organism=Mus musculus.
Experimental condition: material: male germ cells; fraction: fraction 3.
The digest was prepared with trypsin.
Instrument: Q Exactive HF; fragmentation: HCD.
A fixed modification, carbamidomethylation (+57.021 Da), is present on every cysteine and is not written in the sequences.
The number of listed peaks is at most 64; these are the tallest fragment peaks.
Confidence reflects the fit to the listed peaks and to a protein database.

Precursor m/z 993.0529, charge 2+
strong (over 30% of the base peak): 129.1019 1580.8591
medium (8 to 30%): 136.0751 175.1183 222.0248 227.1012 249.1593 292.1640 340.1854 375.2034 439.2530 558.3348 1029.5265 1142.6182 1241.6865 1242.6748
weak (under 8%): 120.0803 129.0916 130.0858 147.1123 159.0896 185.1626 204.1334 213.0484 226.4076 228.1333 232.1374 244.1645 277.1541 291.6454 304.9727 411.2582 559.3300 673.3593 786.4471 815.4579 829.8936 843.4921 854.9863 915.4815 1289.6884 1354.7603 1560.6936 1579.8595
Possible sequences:
  LYKPEIVINELDVQVGR, 0.99
Elemental formula: C90H149N23O27; Cleavages seen: 12 of 16; Observed mass: 1984.091 Da; Order taken from the database: L1-Y2, P4-E5, V13-V15
Marked peaks: {"immonium Y": 136.0751, "y_1": 175.1183, "PE internal": 227.1012, "IN internal": 228.1333, "y_2": 232.1374, "a_2": 249.1593, "b_2": 277.1541, "YK internal": 292.1640, "PEI internal": 340.1854, "PEIV internal": 439.2530, "y_5": 558.3348, "y_6": 673.3593, "y_7": 786.4471, "b_7": 843.4921, "y_15 2+": 854.9863, "y_8": 915.4815, "y_9": 1029.5265, "y_10": 1142.6182, "y_11": 1241.6865, "y_12": 1354.7603, "y_14": 1580.8591}